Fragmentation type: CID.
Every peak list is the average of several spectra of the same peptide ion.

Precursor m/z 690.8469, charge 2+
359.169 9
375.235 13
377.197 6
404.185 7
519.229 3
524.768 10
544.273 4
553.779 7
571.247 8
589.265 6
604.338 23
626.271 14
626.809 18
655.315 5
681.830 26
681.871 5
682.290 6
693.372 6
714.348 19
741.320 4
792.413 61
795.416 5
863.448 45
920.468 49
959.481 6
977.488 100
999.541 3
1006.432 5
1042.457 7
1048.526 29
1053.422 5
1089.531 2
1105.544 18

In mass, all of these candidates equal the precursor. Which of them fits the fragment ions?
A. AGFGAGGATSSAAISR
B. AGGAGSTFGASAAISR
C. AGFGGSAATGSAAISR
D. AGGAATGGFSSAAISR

A, sequence AGFGAGGATSSAAISR.

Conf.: confident
Interpreted peaks: 977.488 is y11; 792.413 is y8; 920.468 is y10; 863.448 is y9; 1048.526 is y12; 681.830 is parent-H2O++; 604.338 is y6; 1105.544 is y13; 626.809 is y14++; 375.235 is y3; 524.768 is y12++; 571.247 is b8-H2O; 404.185 is b5; 589.265 is b8; 959.481 is y11-H2O; 655.315 is y15++; 1006.432 is b13; 544.273 is y13-H2O++